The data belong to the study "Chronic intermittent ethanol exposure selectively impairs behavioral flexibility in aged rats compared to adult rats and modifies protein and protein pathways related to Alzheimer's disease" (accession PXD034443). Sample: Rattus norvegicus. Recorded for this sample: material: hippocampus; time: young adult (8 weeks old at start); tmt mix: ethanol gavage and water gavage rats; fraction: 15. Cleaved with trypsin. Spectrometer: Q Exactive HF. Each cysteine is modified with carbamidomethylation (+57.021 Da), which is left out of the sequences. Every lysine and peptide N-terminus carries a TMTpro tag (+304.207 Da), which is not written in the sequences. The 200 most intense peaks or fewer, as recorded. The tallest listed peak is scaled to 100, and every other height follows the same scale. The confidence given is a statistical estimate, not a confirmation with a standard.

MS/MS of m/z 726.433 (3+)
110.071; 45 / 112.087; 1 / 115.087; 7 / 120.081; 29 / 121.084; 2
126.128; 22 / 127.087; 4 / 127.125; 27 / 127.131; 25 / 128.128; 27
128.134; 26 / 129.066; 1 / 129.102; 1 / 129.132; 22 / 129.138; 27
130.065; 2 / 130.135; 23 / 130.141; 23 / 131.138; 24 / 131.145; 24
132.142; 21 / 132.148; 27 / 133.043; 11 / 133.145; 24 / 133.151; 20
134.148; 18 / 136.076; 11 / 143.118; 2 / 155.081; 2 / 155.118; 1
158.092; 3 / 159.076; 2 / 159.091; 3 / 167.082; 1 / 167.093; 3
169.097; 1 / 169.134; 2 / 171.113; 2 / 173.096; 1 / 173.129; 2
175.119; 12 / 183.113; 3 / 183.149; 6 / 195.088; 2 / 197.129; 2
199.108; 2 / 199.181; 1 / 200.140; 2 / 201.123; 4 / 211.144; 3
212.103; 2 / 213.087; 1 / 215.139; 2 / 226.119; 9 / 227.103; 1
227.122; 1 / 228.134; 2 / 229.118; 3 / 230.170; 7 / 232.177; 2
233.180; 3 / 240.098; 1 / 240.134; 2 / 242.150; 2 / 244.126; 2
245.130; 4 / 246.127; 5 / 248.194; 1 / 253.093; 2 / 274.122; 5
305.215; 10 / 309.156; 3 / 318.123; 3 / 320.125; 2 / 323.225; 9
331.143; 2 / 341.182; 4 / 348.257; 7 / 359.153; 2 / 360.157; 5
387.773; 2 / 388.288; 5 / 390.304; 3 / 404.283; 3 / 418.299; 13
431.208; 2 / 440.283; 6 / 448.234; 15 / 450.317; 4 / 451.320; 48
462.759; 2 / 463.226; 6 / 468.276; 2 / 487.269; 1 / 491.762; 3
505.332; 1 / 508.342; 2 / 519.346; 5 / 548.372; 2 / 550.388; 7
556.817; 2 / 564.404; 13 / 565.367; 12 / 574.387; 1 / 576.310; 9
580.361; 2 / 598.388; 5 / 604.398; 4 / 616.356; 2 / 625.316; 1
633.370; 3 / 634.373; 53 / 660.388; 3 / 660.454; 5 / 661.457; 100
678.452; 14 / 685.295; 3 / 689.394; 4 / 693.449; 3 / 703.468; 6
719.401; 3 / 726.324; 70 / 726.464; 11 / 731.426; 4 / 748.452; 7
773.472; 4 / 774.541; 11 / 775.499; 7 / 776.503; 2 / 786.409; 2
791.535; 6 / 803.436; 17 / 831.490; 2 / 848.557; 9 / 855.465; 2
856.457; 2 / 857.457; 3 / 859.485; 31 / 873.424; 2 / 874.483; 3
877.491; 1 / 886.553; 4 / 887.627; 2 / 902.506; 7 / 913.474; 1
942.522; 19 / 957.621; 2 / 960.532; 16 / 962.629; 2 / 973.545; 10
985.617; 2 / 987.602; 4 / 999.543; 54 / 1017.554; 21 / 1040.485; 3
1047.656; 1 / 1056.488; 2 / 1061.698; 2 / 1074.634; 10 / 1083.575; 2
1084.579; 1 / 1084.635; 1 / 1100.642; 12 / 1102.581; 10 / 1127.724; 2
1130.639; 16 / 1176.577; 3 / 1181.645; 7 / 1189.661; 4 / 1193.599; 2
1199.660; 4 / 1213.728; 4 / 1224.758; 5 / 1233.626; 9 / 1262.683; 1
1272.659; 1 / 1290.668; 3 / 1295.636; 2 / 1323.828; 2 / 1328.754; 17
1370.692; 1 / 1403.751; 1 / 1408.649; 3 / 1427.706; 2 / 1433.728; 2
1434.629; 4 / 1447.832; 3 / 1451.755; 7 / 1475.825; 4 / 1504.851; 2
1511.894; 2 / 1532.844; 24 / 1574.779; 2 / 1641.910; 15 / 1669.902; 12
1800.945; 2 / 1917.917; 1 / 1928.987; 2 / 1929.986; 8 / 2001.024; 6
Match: ITDPQTGLCLLPLK (99%)
PTMs: only the fixed ones
Formula: C86[13C]14H171N19[15N]4O27S
Theoretical neutral mass: 2176.2787 Da
Bond coverage: 13 of 13
Source protein: Plectin (Plec, P30427)
Residues: 4249-4262
Measured neutral mass: 2176.277 Da
Specificity: one end was not made by the enzyme
Residues the ladder does not order: none
Fragment annotation: 126.128: reporter ion, 127.125: reporter ion, 127.131: reporter ion, 128.128: reporter ion, 128.134: reporter ion, 129.132: reporter ion, 129.138: reporter ion, 130.135: reporter ion, 130.141: reporter ion, 131.138: reporter ion, 131.145: reporter ion, 132.142: reporter ion, 132.148: reporter ion, 133.043: imm C(cam), 133.145: reporter ion, 133.151: reporter ion, 134.148: reporter ion, 143.118: int. GL-CO, 159.076: int. TG, 171.113: int. GL, 183.149: int. LP-CO, 211.144: int. LP, 213.087: int. DP, 226.119: int. PQ, 227.122: int. PQ 13C, 246.127: int. LC-CO, 274.122: int. LC, 305.215: tag ion, 331.143: int. GLC, 387.773: y4 2+, 390.304: a1, 418.299: b1, 451.320: y1, 519.346: b2, 564.404: y2, 634.373: b3, 661.457: y3, 731.426: b4, 774.541: y4, 831.490: a5, 859.485: b5, 887.627: y5, 942.522: b6-H2O, 960.532: b6, 999.543: b7-H2O, 1017.554: b7, 1047.656: y6, 1130.639: b8, 1272.659: b9-H2O, 1290.668: b9, 1403.751: b10, 1641.910: y12-NH3